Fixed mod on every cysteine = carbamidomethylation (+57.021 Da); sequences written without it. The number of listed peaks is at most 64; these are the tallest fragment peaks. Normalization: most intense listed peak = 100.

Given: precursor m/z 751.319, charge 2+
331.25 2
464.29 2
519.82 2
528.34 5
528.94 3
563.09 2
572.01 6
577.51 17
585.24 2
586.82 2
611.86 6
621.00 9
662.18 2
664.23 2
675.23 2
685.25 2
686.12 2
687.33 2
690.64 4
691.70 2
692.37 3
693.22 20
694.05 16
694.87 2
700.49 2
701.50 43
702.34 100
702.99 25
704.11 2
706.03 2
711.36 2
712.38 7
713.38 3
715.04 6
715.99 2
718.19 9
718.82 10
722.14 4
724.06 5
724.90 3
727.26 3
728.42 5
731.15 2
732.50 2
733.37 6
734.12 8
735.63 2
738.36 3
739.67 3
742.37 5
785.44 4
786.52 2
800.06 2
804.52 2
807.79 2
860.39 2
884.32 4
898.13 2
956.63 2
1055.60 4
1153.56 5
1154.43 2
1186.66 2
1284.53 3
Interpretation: NFSPGDVS(+79.97)DREAK 99%
Elemental formula: C59H93N18O26P; Theoretical neutral mass: 1500.6246 Da; Observed mass: 1500.623 Da
Peak annotations:
- precursor-H3PO4++, 702.34
- y10++, 577.51
- y11++, 621.00
- y10, 1153.56
- precursor-H2O++, 742.37
- y6, 785.44
- y10-H3PO4, 1055.60
- b11, 1284.53
- y6-H3PO4, 687.33
- y10 isotope, 1154.43
- b11-H3PO4, 1186.66
- b3-H2O, 331.25

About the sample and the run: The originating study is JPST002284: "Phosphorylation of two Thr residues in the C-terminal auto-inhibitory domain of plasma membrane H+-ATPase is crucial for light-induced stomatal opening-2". Species sampled: Arabidopsis thaliana. Protein cleavage by trypsin. Note that the instrument was LTQ Orbitrap. MS2 resolution: low (0.5 m/z tolerance).